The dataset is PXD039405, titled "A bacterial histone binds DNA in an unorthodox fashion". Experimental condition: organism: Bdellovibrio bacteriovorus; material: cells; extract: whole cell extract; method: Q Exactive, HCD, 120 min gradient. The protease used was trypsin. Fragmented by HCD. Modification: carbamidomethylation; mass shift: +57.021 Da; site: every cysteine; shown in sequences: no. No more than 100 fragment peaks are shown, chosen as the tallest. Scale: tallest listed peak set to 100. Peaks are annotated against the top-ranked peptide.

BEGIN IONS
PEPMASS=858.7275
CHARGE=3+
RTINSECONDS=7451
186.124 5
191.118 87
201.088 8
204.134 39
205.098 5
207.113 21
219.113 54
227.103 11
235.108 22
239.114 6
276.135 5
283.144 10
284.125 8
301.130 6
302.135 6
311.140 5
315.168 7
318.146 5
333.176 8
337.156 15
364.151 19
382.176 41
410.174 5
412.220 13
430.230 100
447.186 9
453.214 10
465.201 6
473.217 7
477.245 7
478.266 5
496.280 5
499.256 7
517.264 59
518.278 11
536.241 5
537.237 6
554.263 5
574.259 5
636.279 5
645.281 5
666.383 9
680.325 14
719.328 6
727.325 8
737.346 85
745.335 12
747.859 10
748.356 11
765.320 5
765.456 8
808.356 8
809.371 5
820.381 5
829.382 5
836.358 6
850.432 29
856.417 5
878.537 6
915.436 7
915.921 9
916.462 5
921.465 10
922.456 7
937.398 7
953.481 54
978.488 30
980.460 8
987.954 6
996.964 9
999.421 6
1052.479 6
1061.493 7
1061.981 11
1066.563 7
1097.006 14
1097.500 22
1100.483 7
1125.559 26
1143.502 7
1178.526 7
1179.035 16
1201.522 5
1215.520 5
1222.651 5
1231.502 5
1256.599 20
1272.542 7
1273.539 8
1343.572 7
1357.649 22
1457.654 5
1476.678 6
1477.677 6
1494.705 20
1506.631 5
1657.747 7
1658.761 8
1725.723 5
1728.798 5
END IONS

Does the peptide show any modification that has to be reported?
No modification to report.

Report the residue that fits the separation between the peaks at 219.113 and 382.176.
The step is 163.063; tyrosine (Y) has residue mass 163.063 and matches it.

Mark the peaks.
y2 +GK 204.134, y3 +E 333.176, y4 +P 430.230, y5 +S 517.264, y6 +Y 680.325, y7 +G 737.346, y8 +I 850.432, y9 +A 921.465, y10 +G 978.488, y11 +F 1125.559, y12 +M 1256.599, y13 +T 1357.649, y14 +H 1494.705, y14²⁺ 747.859, y15²⁺ +Y 829.382, y16 +A 1728.798, y17²⁺ +T 915.436, y18²⁺ +Y 996.964, y19²⁺ +E 1061.493, y20²⁺ +A 1097.006, y21²⁺ +Y 1178.526, b2 +AF 219.113, b3 +Y 382.176, b4 +A 453.214, y2-H2O 186.124, y3-H2O 315.168, y4-H2O 412.220, y5-H2O 499.256, y14-NH3 1477.677, y15-H2O²⁺ 820.381, y18-H2O²⁺ 987.954, y19-H2O²⁺ 1052.479, a2 191.118, internal AE 201.088, internal FG 205.098, internal YA-CO 207.113, internal PE 227.103, internal YA 235.108, internal HT 239.114, internal FGA 276.135, internal FY-CO 283.144, internal PEG 284.125, internal YH 301.130, internal FY 311.140, internal YAE 364.151, internal AEYT 465.201, internal TAYH 473.217, y14²⁺ isotope 748.356, y20²⁺ isotope 1097.500, y21²⁺ isotope 1179.035

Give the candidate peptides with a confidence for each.
AFYAEYTAYHTMFGAIGYSPEGK (prob. 99%)